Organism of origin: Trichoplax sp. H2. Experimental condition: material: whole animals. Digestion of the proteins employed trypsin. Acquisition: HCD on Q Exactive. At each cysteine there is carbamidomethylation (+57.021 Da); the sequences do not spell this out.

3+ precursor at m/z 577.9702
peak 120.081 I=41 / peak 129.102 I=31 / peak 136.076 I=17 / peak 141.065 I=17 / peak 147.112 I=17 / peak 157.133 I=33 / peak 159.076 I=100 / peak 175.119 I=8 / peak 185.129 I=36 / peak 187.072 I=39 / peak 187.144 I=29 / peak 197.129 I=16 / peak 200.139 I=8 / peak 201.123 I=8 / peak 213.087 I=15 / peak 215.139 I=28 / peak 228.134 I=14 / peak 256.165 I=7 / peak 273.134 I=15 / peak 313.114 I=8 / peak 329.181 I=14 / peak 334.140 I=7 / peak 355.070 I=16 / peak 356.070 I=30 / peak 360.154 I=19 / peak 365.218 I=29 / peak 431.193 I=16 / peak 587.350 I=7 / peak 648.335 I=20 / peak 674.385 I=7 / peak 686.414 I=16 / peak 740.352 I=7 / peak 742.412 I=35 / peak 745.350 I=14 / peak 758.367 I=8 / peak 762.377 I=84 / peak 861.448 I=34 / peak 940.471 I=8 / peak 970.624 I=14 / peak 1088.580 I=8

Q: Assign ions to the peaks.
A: {"159.08": "a2", "762.38": "y7", "120.08": "imm. F", "187.07": "b2", "861.45": "y8", "129.10": "y1-H2O", "187.14": "TL-CO internal", "365.22": "y3", "215.14": "TL internal", "648.34": "y6", "360.15": "PDF internal", "147.11": "y1", "431.19": "APDF internal", "197.13": "TL-H2O internal", "213.09": "PD internal", "228.13": "LN internal", "745.35": "y7-NH3", "329.18": "TLN internal", "758.37": "b8", "1088.58": "y10", "201.12": "y2-NH3", "200.14": "y2-H2O", "313.11": "b4-H2O", "334.14": "DFA internal", "740.35": "b8-H2O"}

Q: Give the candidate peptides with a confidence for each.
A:
1. DASGVTLNLVNAPDFAK	99%

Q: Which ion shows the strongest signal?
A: Ion: a2. m/z: 159.076. Corresponds to the first 2 residues (DA), charge 1+, minus CO.

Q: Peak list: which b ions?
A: b2 and b8.